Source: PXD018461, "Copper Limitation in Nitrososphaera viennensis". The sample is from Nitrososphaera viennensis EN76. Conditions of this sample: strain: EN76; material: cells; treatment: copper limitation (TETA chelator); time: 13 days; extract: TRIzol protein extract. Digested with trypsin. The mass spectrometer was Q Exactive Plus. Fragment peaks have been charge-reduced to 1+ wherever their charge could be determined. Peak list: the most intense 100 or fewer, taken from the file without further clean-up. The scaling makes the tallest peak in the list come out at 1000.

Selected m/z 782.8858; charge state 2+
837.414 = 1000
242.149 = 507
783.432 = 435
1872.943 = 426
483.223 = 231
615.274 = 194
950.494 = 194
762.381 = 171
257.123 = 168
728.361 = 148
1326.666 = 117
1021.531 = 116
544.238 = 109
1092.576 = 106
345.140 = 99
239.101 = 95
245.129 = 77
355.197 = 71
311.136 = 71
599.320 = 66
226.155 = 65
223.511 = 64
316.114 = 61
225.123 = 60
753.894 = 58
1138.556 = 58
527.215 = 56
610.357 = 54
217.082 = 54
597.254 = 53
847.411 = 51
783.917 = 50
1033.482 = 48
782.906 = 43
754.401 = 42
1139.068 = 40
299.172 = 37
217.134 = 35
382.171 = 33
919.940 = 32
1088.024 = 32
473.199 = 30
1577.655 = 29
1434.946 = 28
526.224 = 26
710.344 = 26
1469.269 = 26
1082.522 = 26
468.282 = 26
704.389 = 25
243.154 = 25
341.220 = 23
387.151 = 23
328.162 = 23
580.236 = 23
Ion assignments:
y2: 239.101
y4: 483.223
y7: 837.414
y8: 950.494
y9: 1021.531
y10: 1092.576
b2: 217.082
b3: 345.140
b4: 473.199
b5: 544.238
b6: 615.274
b7: 728.361
b12: 1326.666
b5-H2O: 526.224
b5-NH3: 527.215
b6-H2O: 597.254
b7-H2O: 710.344
internal PF-CO: 217.134
internal PK: 226.155
internal PF: 245.129
internal QQ: 257.123
internal QQA: 328.162
internal PKE: 355.197
internal LPKE: 468.282
internal PKEPF: 599.320
internal PKEPFY: 762.381
Interpretation: SEQQAALPKEPFYG
Confidence in the match: firm, 99%
Modifications: none
Formula: C71H105N17O23
Monoisotopic mass: 1563.7569 Da
Source protein: Proteasome assembly chaperone family protein (NVIE_025190, A0A060HMR8)
Species: Nitrososphaera viennensis
Order not fixed by the main ion series: S1-E2, P8-E10, P11-F12, Y13-G14